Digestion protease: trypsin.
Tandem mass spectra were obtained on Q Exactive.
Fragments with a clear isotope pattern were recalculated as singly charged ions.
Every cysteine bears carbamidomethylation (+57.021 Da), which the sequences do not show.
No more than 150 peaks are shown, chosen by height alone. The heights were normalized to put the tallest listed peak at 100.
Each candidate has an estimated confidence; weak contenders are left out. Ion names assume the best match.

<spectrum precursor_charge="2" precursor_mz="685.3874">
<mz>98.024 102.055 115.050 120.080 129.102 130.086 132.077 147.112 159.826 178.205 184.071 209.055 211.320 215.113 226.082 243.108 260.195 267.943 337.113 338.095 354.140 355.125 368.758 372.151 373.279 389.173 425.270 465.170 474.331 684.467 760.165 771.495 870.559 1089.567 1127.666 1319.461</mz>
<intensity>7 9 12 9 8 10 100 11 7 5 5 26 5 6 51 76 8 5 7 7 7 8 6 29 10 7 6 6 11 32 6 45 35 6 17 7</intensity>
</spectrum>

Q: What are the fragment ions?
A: 243.108 (b2) | 226.082 (b2-NH3) | 771.495 (y7) | 870.559 (y8) | 372.151 (b3) | 1127.666 (y10) | 147.112 (y1) | 474.331 (y4) | 373.279 (y3) | 130.086 (y1-NH3) | 102.055 (imm. E) | 129.102 (y1-H2O) | 355.125 (b3-NH3) | 260.195 (y2) | 354.140 (b3-H2O) | 215.113 (a2)

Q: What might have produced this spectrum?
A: {"NQEQVSPLTLLK": "almost certain"}

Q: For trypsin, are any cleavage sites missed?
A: No.

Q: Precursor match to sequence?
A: A theoretical m/z of 685.3879 puts the error at -0.8 ppm.